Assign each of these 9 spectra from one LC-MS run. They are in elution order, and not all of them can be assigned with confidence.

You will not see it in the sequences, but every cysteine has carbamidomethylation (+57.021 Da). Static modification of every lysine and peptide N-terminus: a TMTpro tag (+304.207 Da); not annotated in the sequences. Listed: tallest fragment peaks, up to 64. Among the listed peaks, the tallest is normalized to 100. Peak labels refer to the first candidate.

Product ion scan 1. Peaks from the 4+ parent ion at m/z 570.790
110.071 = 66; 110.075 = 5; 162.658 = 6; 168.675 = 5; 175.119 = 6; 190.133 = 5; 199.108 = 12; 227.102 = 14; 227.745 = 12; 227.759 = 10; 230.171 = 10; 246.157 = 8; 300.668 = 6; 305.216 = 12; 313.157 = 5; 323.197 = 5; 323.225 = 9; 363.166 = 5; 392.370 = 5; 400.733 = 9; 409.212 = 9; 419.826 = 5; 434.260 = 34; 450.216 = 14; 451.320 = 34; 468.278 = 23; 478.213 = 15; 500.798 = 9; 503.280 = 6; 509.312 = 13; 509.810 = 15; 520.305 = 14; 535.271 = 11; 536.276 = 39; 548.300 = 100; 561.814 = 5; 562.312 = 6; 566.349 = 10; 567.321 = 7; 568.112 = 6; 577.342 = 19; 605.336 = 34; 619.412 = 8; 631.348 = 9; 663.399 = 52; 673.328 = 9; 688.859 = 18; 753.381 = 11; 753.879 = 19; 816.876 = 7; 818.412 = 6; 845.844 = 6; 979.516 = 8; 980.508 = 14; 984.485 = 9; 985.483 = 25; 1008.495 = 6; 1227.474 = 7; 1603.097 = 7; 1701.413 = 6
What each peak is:
* 451.320 = y(1)
* 619.412 = y(3)
* 509.312 = y(6)(2+)
* 631.348 = y(8)(2+)
* 688.859 = y(9)(2+)
* 753.381 = y(10)(2+)
* 434.260 = b(1)
* 548.300 = b(2)
* 500.798 = y(6)-NH3(2+)
* 520.305 = a(2)
* 305.216 = intact tag
* 509.810 = y(6)(2+) 13C
* 753.879 = y(10)(2+) 13C
Interpretation: ENPEEDEDQRNPAK selected as M+1
Conf.: near certain, 99%
Observed mass: 2279.131 Da (M+1 peak)

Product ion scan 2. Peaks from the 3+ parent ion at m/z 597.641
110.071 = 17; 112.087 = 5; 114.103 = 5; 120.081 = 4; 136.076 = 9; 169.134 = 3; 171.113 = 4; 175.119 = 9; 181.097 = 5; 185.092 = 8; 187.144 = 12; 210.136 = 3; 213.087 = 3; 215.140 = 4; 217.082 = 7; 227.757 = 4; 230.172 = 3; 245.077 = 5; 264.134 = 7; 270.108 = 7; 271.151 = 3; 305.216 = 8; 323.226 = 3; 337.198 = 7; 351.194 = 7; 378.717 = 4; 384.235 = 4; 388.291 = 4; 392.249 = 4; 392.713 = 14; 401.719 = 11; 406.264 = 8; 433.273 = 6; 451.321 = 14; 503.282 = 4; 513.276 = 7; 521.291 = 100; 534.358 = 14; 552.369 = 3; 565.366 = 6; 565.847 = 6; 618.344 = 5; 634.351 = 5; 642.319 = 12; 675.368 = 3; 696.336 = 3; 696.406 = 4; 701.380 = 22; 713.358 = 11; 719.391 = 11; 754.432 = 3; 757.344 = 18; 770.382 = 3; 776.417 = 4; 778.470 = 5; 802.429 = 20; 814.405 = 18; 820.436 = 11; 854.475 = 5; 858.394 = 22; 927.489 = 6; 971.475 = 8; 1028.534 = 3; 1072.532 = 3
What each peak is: no ion series assigned
Interpretation: unassigned
Observed mass: 1789.901 Da

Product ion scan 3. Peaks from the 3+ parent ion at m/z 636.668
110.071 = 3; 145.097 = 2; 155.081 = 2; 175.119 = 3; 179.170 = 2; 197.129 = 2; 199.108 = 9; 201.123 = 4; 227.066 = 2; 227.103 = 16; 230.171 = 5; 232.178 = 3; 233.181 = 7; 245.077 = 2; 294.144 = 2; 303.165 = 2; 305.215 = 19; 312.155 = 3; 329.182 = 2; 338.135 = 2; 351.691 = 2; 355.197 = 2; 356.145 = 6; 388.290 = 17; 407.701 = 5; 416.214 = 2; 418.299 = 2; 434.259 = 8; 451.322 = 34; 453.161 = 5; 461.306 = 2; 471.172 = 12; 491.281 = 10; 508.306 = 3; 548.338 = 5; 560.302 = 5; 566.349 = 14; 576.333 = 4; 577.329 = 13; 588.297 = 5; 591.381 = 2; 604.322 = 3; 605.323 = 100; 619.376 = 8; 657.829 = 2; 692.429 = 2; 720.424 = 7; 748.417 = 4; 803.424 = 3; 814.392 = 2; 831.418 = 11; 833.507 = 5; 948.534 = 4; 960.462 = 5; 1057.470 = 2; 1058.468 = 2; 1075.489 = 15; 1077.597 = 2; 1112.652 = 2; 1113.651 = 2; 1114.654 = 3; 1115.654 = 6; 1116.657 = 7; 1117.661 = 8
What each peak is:
* 451.322 = y(1)
* 548.338 = y(2)
* 619.376 = y(3)
* 720.424 = y(4)
* 833.507 = y(5)
* 948.534 = y(6)
* 434.259 = b(1)
* 491.281 = b(2)
* 605.323 = b(3)
* 831.418 = b(5)
* 960.462 = b(6)
* 1075.489 = b(7)
* 588.297 = b(3)-NH3
* 814.392 = b(5)-NH3
* 1057.470 = b(7)-H2O
* 1058.468 = b(7)-NH3
* 577.329 = a(3)
* 803.424 = a(5)
* 199.108 = int PE-CO
* 227.066 = int ED-H2O
* 227.103 = int PE
* 245.077 = int ED
* 338.135 = int PEE-H2O
* 356.145 = int PEE
* 471.172 = int PEED
* 305.215 = intact tag
Interpretation: EGNPEEDLTAD[Dehydrated]K
Conf.: toss-up, 40%
Next best: EGNPEEDLT[Dehydrated]ADK - toss-up, 40%
Observed mass: 1906.982 Da

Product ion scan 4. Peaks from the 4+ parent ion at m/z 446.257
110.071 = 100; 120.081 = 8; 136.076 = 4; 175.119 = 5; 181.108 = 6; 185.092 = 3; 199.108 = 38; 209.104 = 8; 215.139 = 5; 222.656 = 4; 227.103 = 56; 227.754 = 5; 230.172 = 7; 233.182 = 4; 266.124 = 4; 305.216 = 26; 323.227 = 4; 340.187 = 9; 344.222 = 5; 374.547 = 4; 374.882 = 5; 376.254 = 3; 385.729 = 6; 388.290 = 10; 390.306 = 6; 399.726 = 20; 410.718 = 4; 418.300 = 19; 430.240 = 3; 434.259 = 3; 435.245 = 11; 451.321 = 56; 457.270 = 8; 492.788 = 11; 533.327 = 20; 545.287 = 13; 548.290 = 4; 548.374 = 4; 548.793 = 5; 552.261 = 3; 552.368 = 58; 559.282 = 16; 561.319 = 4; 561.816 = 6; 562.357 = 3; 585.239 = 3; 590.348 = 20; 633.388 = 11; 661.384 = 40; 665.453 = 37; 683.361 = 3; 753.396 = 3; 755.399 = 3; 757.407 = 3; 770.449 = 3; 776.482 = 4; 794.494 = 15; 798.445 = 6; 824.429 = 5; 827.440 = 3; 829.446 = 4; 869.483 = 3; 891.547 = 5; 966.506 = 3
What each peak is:
* 451.321 = y(1)
* 552.368 = y(2)
* 665.453 = y(3)
* 457.270 = y(5)(2+)
* 492.788 = y(6)(2+)
* 561.319 = y(7)(2+)
* 374.547 = y(7)(3+)
* 418.300 = b(1)
* 533.327 = b(2)
* 590.348 = b(3)
* 661.384 = b(4)
* 798.445 = b(5)
* 399.726 = b(5)(2+)
* 869.483 = b(6)
* 435.245 = b(6)(2+)
* 559.282 = b(8)(2+)
* 390.306 = a(1)
* 562.357 = a(3)
* 633.388 = a(4)
* 770.449 = a(5)
* 181.108 = int AH-CO
* 209.104 = int AH
* 215.139 = int LT
* 266.124 = int GAH
* 110.071 = imm(H)
* 305.216 = intact tag
* 374.882 = y(7)(3+) 13C
Interpretation: LDGAHAPELTK, carrying a sodium ion in place of a proton (+21.982 Da) at an undetermined site
Conf.: very likely, 90%
Observed mass: 1780.999 Da

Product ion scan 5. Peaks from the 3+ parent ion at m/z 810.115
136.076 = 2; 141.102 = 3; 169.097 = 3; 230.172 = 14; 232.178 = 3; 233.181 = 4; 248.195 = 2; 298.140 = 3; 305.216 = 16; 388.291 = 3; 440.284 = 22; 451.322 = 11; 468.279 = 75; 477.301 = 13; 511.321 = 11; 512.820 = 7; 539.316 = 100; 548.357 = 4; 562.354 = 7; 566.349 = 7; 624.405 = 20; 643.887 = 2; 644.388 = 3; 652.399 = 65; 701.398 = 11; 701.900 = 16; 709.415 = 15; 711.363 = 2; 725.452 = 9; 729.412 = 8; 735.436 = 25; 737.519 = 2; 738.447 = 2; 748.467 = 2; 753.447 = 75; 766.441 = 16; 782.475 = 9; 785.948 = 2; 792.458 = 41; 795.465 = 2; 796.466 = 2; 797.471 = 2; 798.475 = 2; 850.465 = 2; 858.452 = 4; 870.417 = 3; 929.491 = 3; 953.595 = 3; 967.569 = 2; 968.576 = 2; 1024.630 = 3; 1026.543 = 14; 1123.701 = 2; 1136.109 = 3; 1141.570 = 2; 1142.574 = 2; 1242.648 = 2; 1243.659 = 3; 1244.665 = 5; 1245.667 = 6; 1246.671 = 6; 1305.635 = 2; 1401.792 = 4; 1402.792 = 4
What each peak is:
* 451.322 = y(1)
* 566.349 = y(2)
* 729.412 = y(3)
* 858.452 = y(4)
* 929.491 = y(5)
* 1026.543 = y(6)
* 1141.570 = y(7)
* 737.519 = b(1)
* 953.595 = b(3)
* 477.301 = b(3)(2+)
* 1024.630 = b(4)
* 512.820 = b(4)(2+)
* 1123.701 = b(5)
* 562.354 = b(5)(2+)
* 643.887 = b(6)(2+)
* 1401.792 = b(7)
* 701.398 = b(7)(2+)
* 136.076 = imm(Y)
* 305.216 = intact tag
* 644.388 = b(6)(2+) 13C
* 701.900 = b(7)(2+) 13C
* 1142.574 = y(7) 13C
* 1402.792 = b(7) 13C
Interpretation: KTDAVYDPAEYDK selected as M+1
Conf.: very likely, 90%
Observed mass: 2427.323 Da (M+1 peak)

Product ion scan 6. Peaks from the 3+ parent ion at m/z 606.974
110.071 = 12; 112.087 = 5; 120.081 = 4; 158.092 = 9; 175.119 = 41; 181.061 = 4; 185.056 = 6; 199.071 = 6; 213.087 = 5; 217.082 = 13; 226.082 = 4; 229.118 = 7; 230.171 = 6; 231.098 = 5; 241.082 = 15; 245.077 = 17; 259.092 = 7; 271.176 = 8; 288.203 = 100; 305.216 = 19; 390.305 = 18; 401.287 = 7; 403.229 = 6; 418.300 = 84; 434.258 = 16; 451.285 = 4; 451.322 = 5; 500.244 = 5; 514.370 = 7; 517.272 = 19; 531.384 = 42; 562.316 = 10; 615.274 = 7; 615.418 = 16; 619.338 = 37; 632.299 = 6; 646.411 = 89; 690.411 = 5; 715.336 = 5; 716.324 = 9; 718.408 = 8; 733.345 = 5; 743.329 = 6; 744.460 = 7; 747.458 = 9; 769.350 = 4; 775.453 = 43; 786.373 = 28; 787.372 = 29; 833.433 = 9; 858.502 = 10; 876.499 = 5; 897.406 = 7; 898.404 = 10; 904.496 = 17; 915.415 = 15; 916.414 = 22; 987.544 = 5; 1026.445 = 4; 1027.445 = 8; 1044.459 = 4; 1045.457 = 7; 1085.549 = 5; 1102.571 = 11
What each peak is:
* 175.119 = y(1)
* 288.203 = y(2)
* 403.229 = y(3)
* 517.272 = y(4)
* 632.299 = y(5)
* 715.336 = y(6)
* 786.373 = y(7)
* 915.415 = y(8)
* 1044.459 = y(9)
* 418.300 = b(1)
* 531.384 = b(2)
* 646.411 = b(3)
* 775.453 = b(4)
* 904.496 = b(5)
* 158.092 = y(1)-NH3
* 271.176 = y(2)-NH3
* 500.244 = y(4)-NH3
* 615.274 = y(5)-NH3
* 769.350 = y(7)-NH3
* 897.406 = y(8)-H2O
* 1026.445 = y(9)-H2O
* 390.305 = a(1)
* 747.458 = a(4)
* 876.499 = a(5)
* 181.061 = int T[Dehydrated]D-H2O
* 199.071 = int T[Dehydrated]D
* 217.082 = int DE-CO
* 229.118 = int LD
* 231.098 = int EE-CO
* 241.082 = int EE-H2O
* 245.077 = int DE
* 259.092 = int EE
* 112.087 = imm(R-NH3)
* 305.216 = intact tag
* 787.372 = y(7) 13C
Interpretation: LLDEEEAT[Dehydrated]DNDLR
Conf.: likely, 65%
Next best: LLDEEE[Dehydrated]ATDNDLR - long shot, 10%
Observed mass: 1817.900 Da

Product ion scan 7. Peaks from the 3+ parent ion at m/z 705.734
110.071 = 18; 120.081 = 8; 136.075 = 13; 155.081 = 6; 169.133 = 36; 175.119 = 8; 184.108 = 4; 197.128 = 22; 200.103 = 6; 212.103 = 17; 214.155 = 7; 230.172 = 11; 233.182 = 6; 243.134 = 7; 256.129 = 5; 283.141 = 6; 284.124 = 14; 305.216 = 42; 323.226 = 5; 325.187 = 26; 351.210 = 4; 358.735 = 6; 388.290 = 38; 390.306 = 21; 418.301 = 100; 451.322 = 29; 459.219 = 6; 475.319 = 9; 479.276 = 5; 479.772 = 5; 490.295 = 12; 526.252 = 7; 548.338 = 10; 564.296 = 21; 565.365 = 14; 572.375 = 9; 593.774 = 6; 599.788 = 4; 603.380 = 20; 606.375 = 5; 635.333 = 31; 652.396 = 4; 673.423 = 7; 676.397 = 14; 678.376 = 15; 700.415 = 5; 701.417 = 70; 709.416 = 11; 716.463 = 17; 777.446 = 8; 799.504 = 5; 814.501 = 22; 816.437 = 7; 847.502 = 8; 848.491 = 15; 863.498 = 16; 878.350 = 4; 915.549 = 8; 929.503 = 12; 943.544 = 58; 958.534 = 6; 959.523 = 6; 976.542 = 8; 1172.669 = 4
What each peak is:
* 451.322 = y(1)
* 565.365 = y(2)
* 676.397 = y(3)
* 777.446 = y(4)
* 848.491 = y(5)
* 976.542 = y(6)
* 1172.669 = y(8)
* 418.301 = b(1)
* 572.375 = b(3)
* 701.417 = b(4)
* 814.501 = b(5)
* 943.544 = b(6)
* 548.338 = y(2)-NH3
* 958.534 = y(6)-H2O
* 959.523 = y(6)-NH3
* 479.772 = y(6)-H2O(2+)
* 390.306 = a(1)
* 673.423 = a(4)
* 915.549 = a(6)
* 155.081 = int PG
* 169.133 = int PV-CO
* 197.128 = int PV
* 200.103 = int QA
* 243.134 = int EL
* 284.124 = int PGE
* 325.187 = int PVQ
* 526.252 = int PGELE
* 305.216 = intact tag
Interpretation: LPGELEPVQATQ[Ammonia-loss]NK
Conf.: likely, 65%
Next best: LPGELEPVQATQN[Ammonia-loss]K - long shot, 5%
Observed mass: 2114.180 Da

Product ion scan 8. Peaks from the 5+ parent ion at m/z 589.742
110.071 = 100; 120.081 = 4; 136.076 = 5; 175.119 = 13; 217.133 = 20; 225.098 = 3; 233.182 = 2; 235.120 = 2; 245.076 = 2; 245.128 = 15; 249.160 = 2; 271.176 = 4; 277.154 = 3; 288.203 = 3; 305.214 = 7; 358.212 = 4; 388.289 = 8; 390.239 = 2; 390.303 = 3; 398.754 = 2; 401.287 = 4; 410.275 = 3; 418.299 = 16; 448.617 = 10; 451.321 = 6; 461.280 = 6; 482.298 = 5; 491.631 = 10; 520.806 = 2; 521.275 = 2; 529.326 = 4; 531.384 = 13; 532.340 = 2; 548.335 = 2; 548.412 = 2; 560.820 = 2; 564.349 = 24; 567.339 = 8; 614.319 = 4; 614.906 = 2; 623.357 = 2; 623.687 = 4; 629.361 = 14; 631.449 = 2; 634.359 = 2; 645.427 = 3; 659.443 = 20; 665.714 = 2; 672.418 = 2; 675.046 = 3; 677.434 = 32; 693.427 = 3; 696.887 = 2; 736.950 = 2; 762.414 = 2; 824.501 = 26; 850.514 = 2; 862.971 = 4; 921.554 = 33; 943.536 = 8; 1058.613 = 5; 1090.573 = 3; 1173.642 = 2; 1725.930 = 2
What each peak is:
* 175.119 = y(1)
* 288.203 = y(2)
* 401.287 = y(3)
* 564.349 = y(4)
* 677.434 = y(5)
* 824.501 = y(6)
* 921.554 = y(7)
* 461.280 = y(7)(2+)
* 1058.613 = y(8)
* 1173.642 = y(9)
* 762.414 = y(16)(3+)
* 418.299 = b(1)
* 531.384 = b(2)
* 659.443 = b(3)
* 398.754 = b(4)(2+)
* 614.906 = b(5)(2+)
* 410.275 = b(5)(3+)
* 672.418 = b(6)(2+)
* 448.617 = b(6)(3+)
* 736.950 = b(7)(2+)
* 491.631 = b(7)(3+)
* 529.326 = b(8)(3+)
* 850.514 = b(9)(2+)
* 567.339 = b(9)(3+)
* 943.536 = b(11)(2+)
* 629.361 = b(11)(3+)
* 675.046 = b(12)(3+)
* 271.176 = y(2)-NH3
* 390.239 = b(4)-NH3(2+)
* 390.303 = a(1)
* 631.449 = a(3)
* 217.133 = int PF-CO
* 235.120 = int HP
* 245.076 = int DE
* 245.128 = int PF
* 249.160 = int IY-CO
* 277.154 = int IY
* 358.212 = int PFI
* 521.275 = int PFIY
* 548.335 = int KD
* 634.359 = int PFIYI
* 110.071 = imm(H)
* 120.081 = imm(F)
* 136.076 = imm(Y)
* 305.214 = intact tag
Interpretation: ILQHKDELNADHPFIYIIR selected as M+1
Conf.: near certain, 99%
Observed mass: 2943.674 Da (M+1 peak)

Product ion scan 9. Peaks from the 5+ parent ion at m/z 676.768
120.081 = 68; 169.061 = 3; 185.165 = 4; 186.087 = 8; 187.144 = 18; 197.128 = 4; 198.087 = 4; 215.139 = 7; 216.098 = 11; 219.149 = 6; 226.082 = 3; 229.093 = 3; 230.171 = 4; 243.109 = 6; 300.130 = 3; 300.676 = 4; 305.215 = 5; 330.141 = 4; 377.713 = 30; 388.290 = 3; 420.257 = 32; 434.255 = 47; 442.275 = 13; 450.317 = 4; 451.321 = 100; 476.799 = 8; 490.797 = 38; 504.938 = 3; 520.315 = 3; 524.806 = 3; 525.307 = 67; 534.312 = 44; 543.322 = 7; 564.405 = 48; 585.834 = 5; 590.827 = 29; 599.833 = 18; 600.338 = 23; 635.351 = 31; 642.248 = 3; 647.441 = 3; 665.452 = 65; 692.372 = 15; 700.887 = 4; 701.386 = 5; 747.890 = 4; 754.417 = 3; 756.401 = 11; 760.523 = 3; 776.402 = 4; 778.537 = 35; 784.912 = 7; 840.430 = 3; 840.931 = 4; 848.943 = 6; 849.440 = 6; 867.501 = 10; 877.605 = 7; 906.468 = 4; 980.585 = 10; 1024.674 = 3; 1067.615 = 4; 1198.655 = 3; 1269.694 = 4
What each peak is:
* 451.321 = y(1)
* 564.405 = y(2)
* 665.452 = y(3)
* 778.537 = y(4)
* 877.605 = y(5)
* 1024.674 = y(6)
* 442.275 = b(1)
* 543.322 = b(2)
* 600.338 = b(3)
* 300.676 = b(3)(2+)
* 754.417 = b(5)
* 377.713 = b(5)(2+)
* 867.501 = b(6)
* 434.255 = b(6)(2+)
* 980.585 = b(7)
* 490.797 = b(7)(2+)
* 1067.615 = b(8)
* 534.312 = b(8)(2+)
* 1198.655 = b(9)
* 599.833 = b(9)(2+)
* 1269.694 = b(10)
* 635.351 = b(10)(2+)
* 692.372 = b(11)(2+)
* 756.401 = b(12)(2+)
* 784.912 = b(13)(2+)
* 848.943 = b(14)(2+)
* 647.441 = y(3)-H2O
* 760.523 = y(4)-H2O
* 525.307 = b(2)-H2O
* 590.827 = b(9)-H2O(2+)
* 747.890 = b(12)-NH3(2+)
* 776.402 = b(13)-NH3(2+)
* 840.430 = b(14)-NH3(2+)
* 186.087 = int AN
* 187.144 = int IT-CO
* 197.128 = int IT-H2O
* 198.087 = int NT-H2O
* 215.139 = int IT
* 216.098 = int NT
* 229.093 = int NN
* 243.109 = int NQ
* 300.130 = int NQG
* 330.141 = int NTN
* 120.081 = imm(F)
* 305.215 = intact tag
* 840.931 = b(14)-NH3(2+) 13C
* 849.440 = b(14)(2+) 13C
Interpretation: HTGPGLLSMANQGQNTNNSQFVITLK selected as M+1
Conf.: likely, 70%
Next best: HTGPGLLSMANQGQN[Deamidated]TNNSQFVITLK - long shot, 10%
Observed mass: 3378.804 Da (M+1 peak)

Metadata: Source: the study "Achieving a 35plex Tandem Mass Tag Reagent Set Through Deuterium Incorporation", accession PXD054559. The sample was taken from Homo sapiens. The study extends TMTpro isobaric tagging to a 35-plex set by adding deuterium-containing reporter variants, normalising non-deuterated and deuterated channels as separate sub-plexes joined by a bridge channel. The approach was applied to compare protein expression between human cell lines and to a cysteine chemoproteomics experiment for compounds binding Pin1 cysteine-113. Sample details: material: cells. The peptides result from digestion with trypsin. How were the ions fragmented? By HCD.